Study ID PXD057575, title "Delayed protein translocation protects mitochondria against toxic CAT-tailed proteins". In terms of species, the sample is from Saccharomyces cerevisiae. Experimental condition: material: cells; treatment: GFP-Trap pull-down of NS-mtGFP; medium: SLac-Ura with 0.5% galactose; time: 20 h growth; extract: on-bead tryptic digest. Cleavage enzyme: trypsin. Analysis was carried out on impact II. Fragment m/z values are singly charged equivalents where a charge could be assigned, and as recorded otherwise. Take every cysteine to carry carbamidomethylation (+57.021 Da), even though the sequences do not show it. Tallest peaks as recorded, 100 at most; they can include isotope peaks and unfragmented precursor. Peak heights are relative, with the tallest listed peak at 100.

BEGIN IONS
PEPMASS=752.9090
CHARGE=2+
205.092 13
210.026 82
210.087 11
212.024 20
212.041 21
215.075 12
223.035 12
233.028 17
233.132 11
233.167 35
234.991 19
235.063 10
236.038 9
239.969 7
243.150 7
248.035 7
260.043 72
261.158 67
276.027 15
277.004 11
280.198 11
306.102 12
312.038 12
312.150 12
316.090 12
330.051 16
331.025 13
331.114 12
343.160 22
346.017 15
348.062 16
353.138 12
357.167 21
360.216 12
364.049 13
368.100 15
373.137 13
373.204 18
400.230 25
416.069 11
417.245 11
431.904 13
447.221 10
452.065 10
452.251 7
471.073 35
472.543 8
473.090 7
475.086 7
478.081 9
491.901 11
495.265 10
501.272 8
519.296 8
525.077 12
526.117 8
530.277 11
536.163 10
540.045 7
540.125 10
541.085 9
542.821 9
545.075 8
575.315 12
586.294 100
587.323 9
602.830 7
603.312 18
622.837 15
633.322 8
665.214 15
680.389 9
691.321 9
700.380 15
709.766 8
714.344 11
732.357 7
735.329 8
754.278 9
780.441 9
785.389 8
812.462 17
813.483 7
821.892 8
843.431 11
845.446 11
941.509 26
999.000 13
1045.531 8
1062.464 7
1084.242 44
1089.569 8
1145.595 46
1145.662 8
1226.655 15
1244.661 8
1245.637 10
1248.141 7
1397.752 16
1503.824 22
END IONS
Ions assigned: y3 +PQR (400.230); y5 +GE (586.294); y7 +LL (812.462); y8 +E (941.509); y10 +GF (1145.595); y11 +V (1244.661); y11++ (622.837); b2 +FL (261.158); b4 +VG (417.245); y11-H2O (1226.655); b2-H2O (243.150); a2 (233.167); internal GFEL (447.221)
Peptide: FLVGFELLGEPQR (0.99)
PTMs: none
Molecular formula: C71H109N17O19
Intensity explained: 24%
From protein: Galactose-1-phosphate uridylyltransferase (GAL7, P08431)
Protein positions: 330-342
Neutral mass: 1503.803 Da